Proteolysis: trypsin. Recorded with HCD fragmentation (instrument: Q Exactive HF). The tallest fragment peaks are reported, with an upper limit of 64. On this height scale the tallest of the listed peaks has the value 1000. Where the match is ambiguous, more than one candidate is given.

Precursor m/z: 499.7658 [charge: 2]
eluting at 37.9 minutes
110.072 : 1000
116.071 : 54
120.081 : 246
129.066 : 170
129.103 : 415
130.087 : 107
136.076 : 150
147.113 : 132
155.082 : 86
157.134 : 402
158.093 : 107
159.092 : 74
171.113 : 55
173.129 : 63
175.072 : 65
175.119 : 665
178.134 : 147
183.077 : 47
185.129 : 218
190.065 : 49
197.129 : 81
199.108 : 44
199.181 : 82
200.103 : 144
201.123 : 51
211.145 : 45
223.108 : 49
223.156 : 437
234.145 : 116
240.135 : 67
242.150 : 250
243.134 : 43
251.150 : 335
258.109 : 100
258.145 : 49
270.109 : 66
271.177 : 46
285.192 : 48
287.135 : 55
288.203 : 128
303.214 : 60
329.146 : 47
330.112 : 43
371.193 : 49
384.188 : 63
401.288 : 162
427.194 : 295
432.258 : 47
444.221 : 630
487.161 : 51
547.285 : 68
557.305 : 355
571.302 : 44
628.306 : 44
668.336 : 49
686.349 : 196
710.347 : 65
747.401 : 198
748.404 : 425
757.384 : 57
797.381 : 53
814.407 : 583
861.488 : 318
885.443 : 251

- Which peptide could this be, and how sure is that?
  LAGAELPGDR (very likely, 90%)

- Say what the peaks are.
  157.134 = a2 | 158.093 = y1-NH3 | 175.119 = y1 | 185.129 = b2 | 200.103 = int AGA | 242.150 = b3 | 258.109 = int GAE | 270.109 = int PGD | 329.146 = int AGAE | 371.193 = int GAEL | 427.194 = y4-NH3 | 444.221 = y4 | 557.305 = y5 | 668.336 = y6-H2O | 686.349 = y6 | 757.384 = y7 | 797.381 = y8-NH3 | 814.407 = y8 | 885.443 = y9

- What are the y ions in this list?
  y1, y4, y5, y6, y7, y8 and y9.

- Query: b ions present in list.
  b2 and b3.

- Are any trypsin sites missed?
  Zero missed sites.